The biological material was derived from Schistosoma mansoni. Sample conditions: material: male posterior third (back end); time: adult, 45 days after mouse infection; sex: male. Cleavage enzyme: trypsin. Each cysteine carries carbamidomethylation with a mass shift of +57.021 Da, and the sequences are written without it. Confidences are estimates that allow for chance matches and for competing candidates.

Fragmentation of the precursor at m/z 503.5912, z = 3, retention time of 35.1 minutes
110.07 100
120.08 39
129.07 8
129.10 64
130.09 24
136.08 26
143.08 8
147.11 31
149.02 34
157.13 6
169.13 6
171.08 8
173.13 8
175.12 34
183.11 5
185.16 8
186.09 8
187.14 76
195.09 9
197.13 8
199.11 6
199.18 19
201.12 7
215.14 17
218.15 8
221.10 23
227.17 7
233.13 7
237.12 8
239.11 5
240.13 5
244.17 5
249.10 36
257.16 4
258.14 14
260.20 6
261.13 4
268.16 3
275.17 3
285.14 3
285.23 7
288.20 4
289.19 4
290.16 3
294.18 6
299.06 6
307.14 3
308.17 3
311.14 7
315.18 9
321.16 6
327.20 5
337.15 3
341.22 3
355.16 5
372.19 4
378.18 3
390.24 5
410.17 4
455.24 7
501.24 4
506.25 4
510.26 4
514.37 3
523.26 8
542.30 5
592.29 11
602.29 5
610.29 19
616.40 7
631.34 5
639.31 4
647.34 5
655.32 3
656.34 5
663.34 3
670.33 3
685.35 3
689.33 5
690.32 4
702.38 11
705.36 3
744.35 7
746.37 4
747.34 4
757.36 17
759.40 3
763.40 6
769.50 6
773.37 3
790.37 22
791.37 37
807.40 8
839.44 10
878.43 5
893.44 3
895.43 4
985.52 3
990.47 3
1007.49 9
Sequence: NTHGLFHAELNQK
Estimated confidence: 0.99
Modifications: none | Elemental formula: C66H101N21O20 | Calculated mass: 1507.7532 Da | Precursor mass error: -0.9 ppm | Backbone bonds with an ion: 8 of 12 | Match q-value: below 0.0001
Peak identities: y1 147.11; y2 275.17; y5 631.34; y6 702.38; y7 839.44; y11^2 647.34; b4 410.17; b5 523.26; b6 670.33; b7 807.40; b8 878.43; y1-H2O 129.10; y1-NH3 130.09; y2-H2O 257.16; y2-NH3 258.14; y3-NH3 372.19; y6-NH3 685.35; b7-NH3 790.37; int HGL 308.17; int HGLF 455.24; imm(H) 110.07; imm(F) 120.08